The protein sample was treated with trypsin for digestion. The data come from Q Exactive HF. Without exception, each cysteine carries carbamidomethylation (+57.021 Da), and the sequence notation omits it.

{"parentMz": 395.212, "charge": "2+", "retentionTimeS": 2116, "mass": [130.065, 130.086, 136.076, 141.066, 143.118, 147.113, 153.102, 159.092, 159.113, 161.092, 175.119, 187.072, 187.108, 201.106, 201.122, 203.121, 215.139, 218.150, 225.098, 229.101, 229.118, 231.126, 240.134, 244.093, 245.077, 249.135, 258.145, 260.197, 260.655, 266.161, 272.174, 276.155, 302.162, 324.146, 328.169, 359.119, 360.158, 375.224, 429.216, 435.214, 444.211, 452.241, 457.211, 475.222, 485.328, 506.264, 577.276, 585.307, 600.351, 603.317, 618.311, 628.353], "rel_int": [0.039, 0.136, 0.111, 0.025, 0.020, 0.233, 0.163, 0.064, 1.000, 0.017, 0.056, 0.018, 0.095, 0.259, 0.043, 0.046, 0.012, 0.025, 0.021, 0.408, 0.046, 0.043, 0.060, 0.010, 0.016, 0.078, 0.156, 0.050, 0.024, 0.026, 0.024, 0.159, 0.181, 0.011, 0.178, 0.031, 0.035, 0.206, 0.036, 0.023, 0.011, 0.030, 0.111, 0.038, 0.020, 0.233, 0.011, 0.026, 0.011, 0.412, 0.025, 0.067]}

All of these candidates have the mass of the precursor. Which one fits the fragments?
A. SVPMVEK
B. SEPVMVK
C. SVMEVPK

The peptide is SVPMVEK (A).

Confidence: confident, 98%
Fragment assignments: 159.11 -> a2; 603.32 -> y5; 229.10 -> internal PM; 201.11 -> internal PM-CO; 147.11 -> y1; 506.26 -> y4; 375.22 -> y3; 302.16 -> y5(2+); 328.17 -> internal VPM; 276.16 -> y2; 258.15 -> y2-H2O; 130.09 -> y1-NH3; 457.21 -> internal PMVE; 187.11 -> b2; 229.12 -> internal VE; 201.12 -> internal VE-CO; 360.16 -> internal MVE; 585.31 -> y5-H2O